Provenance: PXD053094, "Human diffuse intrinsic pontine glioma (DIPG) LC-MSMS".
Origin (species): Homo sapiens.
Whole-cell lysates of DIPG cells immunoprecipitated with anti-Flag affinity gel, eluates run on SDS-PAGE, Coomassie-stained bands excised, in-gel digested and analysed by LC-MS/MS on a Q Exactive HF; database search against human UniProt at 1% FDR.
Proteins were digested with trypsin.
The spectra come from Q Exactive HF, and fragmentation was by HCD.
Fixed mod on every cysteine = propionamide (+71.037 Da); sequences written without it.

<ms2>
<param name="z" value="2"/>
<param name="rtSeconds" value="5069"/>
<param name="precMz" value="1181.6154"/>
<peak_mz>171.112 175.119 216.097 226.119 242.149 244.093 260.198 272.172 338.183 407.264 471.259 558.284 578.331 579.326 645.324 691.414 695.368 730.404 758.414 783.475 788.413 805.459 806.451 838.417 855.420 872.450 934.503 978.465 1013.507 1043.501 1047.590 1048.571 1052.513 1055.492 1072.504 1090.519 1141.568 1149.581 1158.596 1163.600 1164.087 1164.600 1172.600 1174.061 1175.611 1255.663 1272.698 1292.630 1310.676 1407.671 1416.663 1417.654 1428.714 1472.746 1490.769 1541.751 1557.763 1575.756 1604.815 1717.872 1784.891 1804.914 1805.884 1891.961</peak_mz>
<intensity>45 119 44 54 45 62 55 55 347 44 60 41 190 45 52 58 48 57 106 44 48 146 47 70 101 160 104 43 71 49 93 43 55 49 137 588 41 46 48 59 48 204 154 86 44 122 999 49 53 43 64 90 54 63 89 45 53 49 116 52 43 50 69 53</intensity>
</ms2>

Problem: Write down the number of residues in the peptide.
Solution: It contains 20 residues.

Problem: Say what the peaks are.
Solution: 260.198 y2 +IK; 407.264 y3 +F; 578.331 y5 +GN; 691.414 y6 +I; 805.459 y7 +N; 934.503 y8 +E; 1047.590 y9 +L; 1272.698 y11 +PQ; 1490.769 y12 +W(diox); 1604.815 y13 +N; 1804.914 y15 +SL; 1891.961 y16 +S; 471.259 b4; 558.284 b5 +S; 645.324 b6 +S; 758.414 b7 +L; 872.450 b8 +N; 1090.519 b9 +W(diox); 1428.714 b12 +PQL; 1557.763 b13 +E; 1784.891 b15 +NI; 579.326 y10-H2O(2+); 1255.663 y11-NH3; 1472.746 y12-H2O; 855.420 b8-NH3; 1072.504 b9-H2O; 1043.501 b18-NH3(2+); 1172.600 precursor-H2O(2+); 171.112 internal IG; 216.097 internal NE-CO; 226.119 internal PQ; 242.149 internal QL; 244.093 internal NE

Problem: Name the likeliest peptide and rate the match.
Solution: KVNESSLNW(diox)PQLENIGNFIK (probable)

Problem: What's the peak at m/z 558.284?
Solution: m/z 558.284 corresponds to b5, i.e. the first 5 residues (KVNES), charge 1+.

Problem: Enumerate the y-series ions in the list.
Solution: y2, y3, y5, y6, y7, y8, y9, y11, y12, y13, y15 and y16.